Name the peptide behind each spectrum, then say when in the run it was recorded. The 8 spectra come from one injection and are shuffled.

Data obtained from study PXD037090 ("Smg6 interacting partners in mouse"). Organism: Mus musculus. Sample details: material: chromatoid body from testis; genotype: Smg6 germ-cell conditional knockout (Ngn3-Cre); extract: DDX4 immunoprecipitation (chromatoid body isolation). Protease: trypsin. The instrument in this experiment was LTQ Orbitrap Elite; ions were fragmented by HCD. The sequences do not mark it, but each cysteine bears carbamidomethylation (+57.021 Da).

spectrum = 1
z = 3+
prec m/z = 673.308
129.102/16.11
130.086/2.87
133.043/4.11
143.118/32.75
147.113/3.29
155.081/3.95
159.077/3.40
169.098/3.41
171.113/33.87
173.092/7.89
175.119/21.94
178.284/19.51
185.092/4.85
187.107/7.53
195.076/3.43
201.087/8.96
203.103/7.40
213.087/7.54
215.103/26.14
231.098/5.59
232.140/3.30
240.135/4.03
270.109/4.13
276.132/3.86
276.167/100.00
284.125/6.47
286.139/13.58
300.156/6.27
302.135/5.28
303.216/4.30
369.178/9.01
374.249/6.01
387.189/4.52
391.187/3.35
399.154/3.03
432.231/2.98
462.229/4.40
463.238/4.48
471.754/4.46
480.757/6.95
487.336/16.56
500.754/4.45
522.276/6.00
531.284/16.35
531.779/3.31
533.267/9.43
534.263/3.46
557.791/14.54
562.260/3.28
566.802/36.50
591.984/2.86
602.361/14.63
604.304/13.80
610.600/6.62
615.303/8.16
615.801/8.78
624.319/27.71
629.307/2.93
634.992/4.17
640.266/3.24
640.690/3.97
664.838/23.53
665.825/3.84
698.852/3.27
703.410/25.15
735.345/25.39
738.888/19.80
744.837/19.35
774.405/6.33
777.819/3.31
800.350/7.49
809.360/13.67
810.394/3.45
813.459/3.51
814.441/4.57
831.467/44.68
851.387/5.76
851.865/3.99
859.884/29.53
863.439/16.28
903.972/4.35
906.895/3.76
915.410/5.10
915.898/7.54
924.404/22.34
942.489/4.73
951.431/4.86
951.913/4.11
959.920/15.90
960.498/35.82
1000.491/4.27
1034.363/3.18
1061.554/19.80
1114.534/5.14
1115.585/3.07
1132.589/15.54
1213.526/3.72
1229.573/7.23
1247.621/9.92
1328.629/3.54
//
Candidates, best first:
1) VAETECVDNHKMAAADTR, firm
Assigned peaks:
| m/z | ion |
|---|---|
| 133.04 | C(cam) immonium |
| 143.12 | a2 |
| 171.11 | b2 |
| 175.12 | y1 |
| 276.17 | y2 |
| 284.13 | int(AET-H2O) |
| 300.16 | b3 |
| 302.14 | int(AET) |
| 462.23 | y4 |
| 500.75 | y9^2 |
| 533.27 | y5 |
| 604.30 | y6 |
| 735.35 | y7 |
| 744.84 | y13^2 |
| 800.35 | y14-H2O^2 |
| 809.36 | y14^2 |
| 859.88 | y15^2 |
| 863.44 | y8 |
| 915.90 | y16-NH3^2 |
| 924.40 | y16^2 |
| 959.92 | y17^2 |
| 1000.49 | y9 |
| 1114.53 | y10 |
| 1229.57 | y11 |
| 1328.63 | y12 |
Looks chimeric with: VDATEQTDLAKR, 2+, precursor 673.85. Ions: b2 215.10, b3 286.14, y2 303.22, y3 374.25, b4 387.19, y4 487.34, y5 602.36, y6 703.41, y7 831.47, y9 1061.55, y10 1132.59, y11 1247.62
RT (min): 9.1

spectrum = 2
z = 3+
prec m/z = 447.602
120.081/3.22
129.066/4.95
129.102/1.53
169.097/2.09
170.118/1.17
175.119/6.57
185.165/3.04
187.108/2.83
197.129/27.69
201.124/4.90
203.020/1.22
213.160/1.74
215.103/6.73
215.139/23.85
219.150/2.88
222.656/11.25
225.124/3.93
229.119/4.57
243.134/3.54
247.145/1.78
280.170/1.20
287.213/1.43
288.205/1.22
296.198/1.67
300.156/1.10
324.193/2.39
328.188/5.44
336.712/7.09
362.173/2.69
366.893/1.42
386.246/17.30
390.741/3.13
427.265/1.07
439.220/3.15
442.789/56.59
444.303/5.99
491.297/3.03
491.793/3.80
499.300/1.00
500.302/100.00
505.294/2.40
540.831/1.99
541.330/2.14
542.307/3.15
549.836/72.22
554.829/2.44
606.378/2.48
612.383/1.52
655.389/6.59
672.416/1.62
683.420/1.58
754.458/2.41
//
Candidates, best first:
1) EIVDLVLDRIR, firm
Assigned peaks:
| m/z | ion |
|---|---|
| 175.12 | y1 |
| 185.17 | int(IV-CO) |
| 187.11 | int(VD-CO) |
| 201.12 | int(DL-CO) |
| 213.16 | int(IV) |
| 215.10 | int(VD) |
| 215.14 | a2 |
| 222.66 | y3^2 |
| 225.12 | b2-H2O |
| 229.12 | int(DL) |
| 243.13 | b2 |
| 280.17 | y4^2 |
| 288.21 | y2 |
| 324.19 | b3-H2O |
| 328.19 | int(IVD) |
| 336.71 | y5^2 |
| 366.89 | y9^3 |
| 386.25 | y6^2 |
| 439.22 | b4-H2O |
| 442.79 | y7^2 |
| 444.30 | y3 |
| 491.30 | y8-H2O^2 |
| 491.79 | y8-NH3^2 |
| 500.30 | y8^2 |
| 540.83 | y9-H2O^2 |
| 541.33 | y9-H2O^2 isotope |
| 542.31 | y4-NH3 |
| 549.84 | y9^2 |
| 606.38 | y10^2 |
| 655.39 | y5-NH3 |
| 672.42 | y5 |
| 754.46 | y6-NH3 |
RT (min): 25.7

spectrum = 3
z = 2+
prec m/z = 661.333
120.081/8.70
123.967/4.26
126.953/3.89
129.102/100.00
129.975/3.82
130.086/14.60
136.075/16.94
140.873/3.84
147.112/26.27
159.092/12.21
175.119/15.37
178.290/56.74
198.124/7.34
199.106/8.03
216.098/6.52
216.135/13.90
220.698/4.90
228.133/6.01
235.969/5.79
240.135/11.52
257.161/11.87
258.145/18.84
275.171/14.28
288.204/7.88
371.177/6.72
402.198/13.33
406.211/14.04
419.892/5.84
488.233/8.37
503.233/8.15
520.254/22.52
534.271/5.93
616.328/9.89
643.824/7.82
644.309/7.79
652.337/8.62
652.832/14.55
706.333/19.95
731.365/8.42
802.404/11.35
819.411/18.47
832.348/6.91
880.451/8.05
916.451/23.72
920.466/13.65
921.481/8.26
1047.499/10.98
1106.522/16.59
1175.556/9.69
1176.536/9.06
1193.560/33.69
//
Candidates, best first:
1) KSADTLWNMQK, firm
Assigned peaks:
| m/z | ion |
|---|---|
| 129.10 | y1-H2O |
| 130.09 | y1-NH3 |
| 147.11 | y1 |
| 159.09 | W immonium |
| 198.12 | b2-H2O |
| 199.11 | b2-NH3 |
| 216.14 | b2 |
| 257.16 | y2-H2O |
| 258.15 | y2-NH3 |
| 275.17 | y2 |
| 402.20 | b4 |
| 406.21 | y3 |
| 503.23 | y4-NH3 |
| 520.25 | y4 |
| 616.33 | b6 |
| 706.33 | y5 |
| 802.40 | b7 |
| 819.41 | y6 |
| 916.45 | b8 |
| 920.47 | y7 |
| 1047.50 | b9 |
| 1106.52 | y9 |
| 1175.56 | b10 |
| 1176.54 | y10-NH3 |
| 1193.56 | y10 |
RT (min): 14.1

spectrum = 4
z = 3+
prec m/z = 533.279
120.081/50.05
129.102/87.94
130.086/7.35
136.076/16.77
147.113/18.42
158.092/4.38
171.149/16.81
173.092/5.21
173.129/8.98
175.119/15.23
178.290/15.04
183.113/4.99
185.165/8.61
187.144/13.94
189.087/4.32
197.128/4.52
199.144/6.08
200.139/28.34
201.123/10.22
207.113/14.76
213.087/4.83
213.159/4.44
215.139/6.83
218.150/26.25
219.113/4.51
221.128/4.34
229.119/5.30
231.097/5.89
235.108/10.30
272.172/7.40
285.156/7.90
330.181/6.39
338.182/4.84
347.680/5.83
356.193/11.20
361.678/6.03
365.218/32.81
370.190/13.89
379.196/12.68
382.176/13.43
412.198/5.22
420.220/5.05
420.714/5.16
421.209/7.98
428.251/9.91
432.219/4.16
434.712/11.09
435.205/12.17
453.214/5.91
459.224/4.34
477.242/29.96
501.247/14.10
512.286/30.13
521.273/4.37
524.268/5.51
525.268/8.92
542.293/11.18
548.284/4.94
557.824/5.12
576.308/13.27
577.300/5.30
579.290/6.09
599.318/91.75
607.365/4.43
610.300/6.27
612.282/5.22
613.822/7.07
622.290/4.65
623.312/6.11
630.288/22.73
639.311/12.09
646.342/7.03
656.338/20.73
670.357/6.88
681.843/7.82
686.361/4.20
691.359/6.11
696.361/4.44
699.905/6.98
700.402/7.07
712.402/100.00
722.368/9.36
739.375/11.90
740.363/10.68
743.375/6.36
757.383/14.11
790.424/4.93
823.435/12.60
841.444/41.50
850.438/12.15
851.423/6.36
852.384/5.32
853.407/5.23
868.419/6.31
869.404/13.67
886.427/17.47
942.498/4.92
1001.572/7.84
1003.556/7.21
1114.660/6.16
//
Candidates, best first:
1) AKLDNNTELSFFAK, firm
Assigned peaks:
| m/z | ion |
|---|---|
| 120.08 | F immonium |
| 129.10 | y1-H2O |
| 130.09 | y1-NH3 |
| 147.11 | y1 |
| 183.11 | y3^2 |
| 200.14 | b2 |
| 201.12 | y2-NH3 |
| 207.11 | int(SF-CO) |
| 213.09 | int(TE-H2O) |
| 218.15 | y2 |
| 219.11 | int(FA) |
| 229.12 | int(LD) |
| 231.10 | int(TE) |
| 235.11 | int(SF) |
| 365.22 | y3 |
| 370.19 | b7-H2O^2 |
| 379.20 | b7^2 |
| 382.18 | int(SFF) |
| 428.25 | b4 |
| 434.71 | b8-H2O^2 |
| 435.21 | b8-NH3^2 |
| 453.21 | int(SFFA) |
| 512.29 | y4 |
| 525.27 | b5-NH3 |
| 542.29 | b5 |
| 599.32 | y5 |
| 639.31 | b6-NH3 |
| 656.34 | b6 |
| 681.84 | b12-H2O^2 |
| 712.40 | y6 |
| 739.38 | b7-H2O |
| 740.36 | b7-NH3 |
| 757.38 | b7 |
| 823.44 | y7-H2O |
| 841.44 | y7 |
| 868.42 | b8-H2O |
| 869.40 | b8-NH3 |
| 886.43 | b8 |
| 942.50 | y8 |
RT (min): 20.0

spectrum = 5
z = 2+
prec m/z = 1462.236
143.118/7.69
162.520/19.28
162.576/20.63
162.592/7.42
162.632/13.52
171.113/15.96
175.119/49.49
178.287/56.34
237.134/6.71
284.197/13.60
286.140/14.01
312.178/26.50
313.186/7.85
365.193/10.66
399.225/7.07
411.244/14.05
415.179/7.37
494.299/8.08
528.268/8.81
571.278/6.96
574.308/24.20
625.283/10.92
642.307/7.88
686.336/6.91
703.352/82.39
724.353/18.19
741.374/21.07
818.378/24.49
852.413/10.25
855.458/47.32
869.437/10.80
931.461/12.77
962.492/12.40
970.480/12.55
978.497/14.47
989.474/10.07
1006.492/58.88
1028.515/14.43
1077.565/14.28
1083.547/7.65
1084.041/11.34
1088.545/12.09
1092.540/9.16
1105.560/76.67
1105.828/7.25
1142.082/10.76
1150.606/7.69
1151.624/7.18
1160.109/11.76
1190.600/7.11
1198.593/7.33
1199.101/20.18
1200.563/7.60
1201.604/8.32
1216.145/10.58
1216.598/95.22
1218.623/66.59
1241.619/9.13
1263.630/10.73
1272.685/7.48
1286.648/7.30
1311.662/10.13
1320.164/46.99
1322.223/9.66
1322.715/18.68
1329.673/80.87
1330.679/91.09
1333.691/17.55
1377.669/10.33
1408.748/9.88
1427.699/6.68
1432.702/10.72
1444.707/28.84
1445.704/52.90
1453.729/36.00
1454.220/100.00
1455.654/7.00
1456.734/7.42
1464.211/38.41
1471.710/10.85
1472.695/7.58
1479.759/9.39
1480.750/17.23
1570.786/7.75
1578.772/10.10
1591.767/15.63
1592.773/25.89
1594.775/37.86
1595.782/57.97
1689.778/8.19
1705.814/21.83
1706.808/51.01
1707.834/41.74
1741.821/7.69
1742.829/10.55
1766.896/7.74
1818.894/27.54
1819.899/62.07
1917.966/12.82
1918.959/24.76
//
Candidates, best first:
1) GLDIENVQHVINFDLPSTIDEYVHR, firm
Assigned peaks:
| m/z | ion |
|---|---|
| 143.12 | a2 |
| 171.11 | b2 |
| 175.12 | y1 |
| 237.13 | int(HV) |
| 286.14 | b3 |
| 312.18 | y2 |
| 365.19 | int(VQH) |
| 399.23 | b4 |
| 411.24 | y3 |
| 528.27 | b5 |
| 574.31 | y4 |
| 625.28 | b6-NH3 |
| 642.31 | b6 |
| 703.35 | y5 |
| 724.35 | b7-NH3 |
| 741.37 | b7 |
| 818.38 | y6 |
| 852.41 | b8-NH3 |
| 869.44 | b8 |
| 931.46 | y7 |
| 978.50 | a9 |
| 989.47 | b9-NH3 |
| 1006.49 | b9 |
| 1077.57 | a10 |
| 1083.55 | y18-NH3^2 |
| 1084.04 | y18-NH3^2 isotope |
| 1088.55 | b10-NH3 |
| 1105.56 | b10 |
| 1198.59 | y20^2 |
| 1199.10 | y20^2 isotope |
| 1201.60 | b11-NH3 |
| 1216.60 | y10 |
| 1311.66 | y11-H2O |
| 1329.67 | y11 |
| 1330.68 | y11 isotope |
| 1444.71 | y12 |
| 1453.73 | prec-NH3^2 |
| 1454.22 | prec-NH3^2 isotope |
| 1479.76 | b13 |
| 1591.77 | y13 |
| 1592.77 | y13 isotope |
| 1594.78 | b14 |
| 1595.78 | b14 isotope |
| 1705.81 | y14 |
| 1818.89 | y15 |
| 1917.97 | y16 |
| 1918.96 | y16 isotope |
RT (min): 31.8

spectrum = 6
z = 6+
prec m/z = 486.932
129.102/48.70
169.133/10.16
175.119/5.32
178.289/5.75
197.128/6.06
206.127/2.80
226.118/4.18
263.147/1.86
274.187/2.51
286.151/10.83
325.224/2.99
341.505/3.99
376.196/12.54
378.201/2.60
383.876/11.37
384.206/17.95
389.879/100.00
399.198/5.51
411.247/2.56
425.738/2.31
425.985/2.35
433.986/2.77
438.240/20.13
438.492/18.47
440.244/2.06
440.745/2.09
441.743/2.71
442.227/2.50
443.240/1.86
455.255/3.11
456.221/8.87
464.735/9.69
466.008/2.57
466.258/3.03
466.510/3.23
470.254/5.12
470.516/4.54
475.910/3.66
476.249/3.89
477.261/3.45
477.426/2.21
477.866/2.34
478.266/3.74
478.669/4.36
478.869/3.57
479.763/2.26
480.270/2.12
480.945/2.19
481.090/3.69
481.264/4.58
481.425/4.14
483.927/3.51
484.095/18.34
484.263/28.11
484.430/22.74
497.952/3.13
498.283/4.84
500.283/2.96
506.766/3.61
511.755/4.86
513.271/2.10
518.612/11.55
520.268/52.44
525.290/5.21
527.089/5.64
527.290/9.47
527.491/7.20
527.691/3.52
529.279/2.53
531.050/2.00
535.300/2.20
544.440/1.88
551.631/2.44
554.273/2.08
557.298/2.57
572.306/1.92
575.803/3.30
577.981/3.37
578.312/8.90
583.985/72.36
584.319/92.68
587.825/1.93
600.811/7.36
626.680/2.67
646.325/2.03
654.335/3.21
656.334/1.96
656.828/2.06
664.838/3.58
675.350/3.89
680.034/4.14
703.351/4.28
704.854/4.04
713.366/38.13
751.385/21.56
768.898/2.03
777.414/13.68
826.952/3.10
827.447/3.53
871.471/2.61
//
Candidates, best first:
1) REERPENKKPVKPQSSFKPENHVR, firm
Assigned peaks:
| m/z | ion |
|---|---|
| 169.13 | int(PV-CO) |
| 175.12 | y1 |
| 197.13 | int(PV) |
| 206.13 | y3^2 |
| 226.12 | int(PQ) |
| 263.15 | y4^2 |
| 274.19 | y2 |
| 286.15 | b2 |
| 325.22 | int(KPV) |
| 376.20 | y6^2 |
| 389.88 | b9^3 |
| 399.20 | b6^2 |
| 411.25 | y3 |
| 440.24 | y7^2 |
| 440.75 | y7^2 isotope |
| 455.26 | b11^3 |
| 456.22 | b7^2 |
| 475.91 | y12^3 |
| 476.25 | y12^3 isotope |
| 483.93 | prec-H2O^6 |
| 484.10 | prec-NH3^6 |
| 484.26 | prec-NH3^6 isotope |
| 484.43 | prec-NH3^6 2nd isotope |
| 497.95 | b12^3 |
| 498.28 | b12^3 isotope |
| 500.28 | int(ENKK) |
| 511.76 | b8-NH3^2 |
| 518.61 | y13^3 |
| 520.27 | b8^2 |
| 525.29 | y4 |
| 551.63 | y14^3 |
| 554.27 | b4-NH3 |
| 557.30 | y9^2 |
| 575.80 | b9-NH3^2 |
| 583.99 | y15^3 |
| 584.32 | b9^2 |
| 600.81 | y10^2 |
| 626.68 | y16^3 |
| 654.34 | y5 |
| 664.84 | y11^2 |
| 675.35 | int(PQSSFK) |
| 680.03 | b17^3 |
| 704.85 | y12-NH3^2 |
| 713.37 | y12^2 |
| 751.39 | y6 |
| 768.90 | y13-NH3^2 |
| 777.41 | y13^2 |
| 826.95 | y14^2 |
| 827.45 | y14^2 isotope |
RT (min): 7.7

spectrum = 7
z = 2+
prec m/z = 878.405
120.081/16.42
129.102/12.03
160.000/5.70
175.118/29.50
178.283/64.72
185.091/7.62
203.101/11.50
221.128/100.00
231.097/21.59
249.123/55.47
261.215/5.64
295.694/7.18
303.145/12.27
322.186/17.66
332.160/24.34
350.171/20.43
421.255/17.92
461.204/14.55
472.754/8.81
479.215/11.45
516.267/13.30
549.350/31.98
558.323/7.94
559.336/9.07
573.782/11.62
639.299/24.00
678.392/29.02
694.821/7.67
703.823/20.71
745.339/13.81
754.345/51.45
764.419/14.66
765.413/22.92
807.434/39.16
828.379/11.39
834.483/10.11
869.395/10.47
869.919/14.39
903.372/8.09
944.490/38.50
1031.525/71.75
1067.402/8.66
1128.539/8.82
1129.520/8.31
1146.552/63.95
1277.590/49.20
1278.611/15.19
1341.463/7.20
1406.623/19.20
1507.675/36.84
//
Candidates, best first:
1) TFTEMDSHEEKVFR, firm
Assigned peaks:
| m/z | ion |
|---|---|
| 120.08 | F immonium |
| 175.12 | y1 |
| 203.10 | int(TE-CO) |
| 221.13 | a2 |
| 231.10 | int(TE) |
| 249.12 | b2 |
| 322.19 | y2 |
| 332.16 | b3-H2O |
| 350.17 | b3 |
| 421.26 | y3 |
| 461.20 | b4-H2O |
| 472.75 | y7^2 |
| 479.22 | b4 |
| 516.27 | y8^2 |
| 549.35 | y4 |
| 573.78 | y9^2 |
| 639.30 | y10^2 |
| 678.39 | y5 |
| 694.82 | y11-H2O^2 |
| 703.82 | y11^2 |
| 745.34 | y12-H2O^2 |
| 754.35 | y12^2 |
| 807.43 | y6 |
| 869.40 | prec-H2O^2 |
| 944.49 | y7 |
| 1031.53 | y8 |
| 1128.54 | y9-H2O |
| 1129.52 | y9-NH3 |
| 1146.55 | y9 |
| 1277.59 | y10 |
| 1406.62 | y11 |
| 1507.68 | y12 |
RT (min): 13.8

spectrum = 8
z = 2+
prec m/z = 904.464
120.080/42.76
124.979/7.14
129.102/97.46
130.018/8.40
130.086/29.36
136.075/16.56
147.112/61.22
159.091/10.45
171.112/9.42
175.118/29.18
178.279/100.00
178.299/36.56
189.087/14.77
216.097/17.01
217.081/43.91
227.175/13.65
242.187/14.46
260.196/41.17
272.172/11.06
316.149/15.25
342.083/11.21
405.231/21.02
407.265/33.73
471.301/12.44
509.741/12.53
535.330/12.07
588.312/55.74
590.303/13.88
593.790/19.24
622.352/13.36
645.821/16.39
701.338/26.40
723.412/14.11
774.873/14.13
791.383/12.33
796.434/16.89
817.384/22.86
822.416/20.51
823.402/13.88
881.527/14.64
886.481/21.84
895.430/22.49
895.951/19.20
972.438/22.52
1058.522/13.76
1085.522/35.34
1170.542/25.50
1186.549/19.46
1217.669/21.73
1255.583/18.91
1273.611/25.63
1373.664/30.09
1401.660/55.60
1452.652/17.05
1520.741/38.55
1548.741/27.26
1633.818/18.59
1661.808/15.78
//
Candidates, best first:
1) SEVEQQRDLTSQFLK, firm
Assigned peaks:
| m/z | ion |
|---|---|
| 120.08 | F immonium |
| 129.10 | y1-H2O |
| 130.09 | y1-NH3 |
| 147.11 | y1 |
| 189.09 | a2 |
| 216.10 | int(SQ) |
| 217.08 | b2 |
| 242.19 | y2-H2O |
| 260.20 | y2 |
| 316.15 | b3 |
| 407.27 | y3 |
| 535.33 | y4 |
| 593.79 | b10^2 |
| 622.35 | y5 |
| 701.34 | b12^2 |
| 723.41 | y6 |
| 774.87 | b13^2 |
| 796.43 | y13^2 |
| 822.42 | b14-H2O^2 |
| 895.95 | prec-NH3^2 |
| 972.44 | b8 |
| 1085.52 | b9 |
| 1186.55 | b10 |
| 1217.67 | y10-H2O |
| 1255.58 | b11-H2O |
| 1273.61 | b11 |
| 1373.66 | a12 |
| 1401.66 | b12 |
| 1520.74 | a13 |
| 1548.74 | b13 |
| 1633.82 | a14 |
| 1661.81 | b14 |
RT (min): 17.9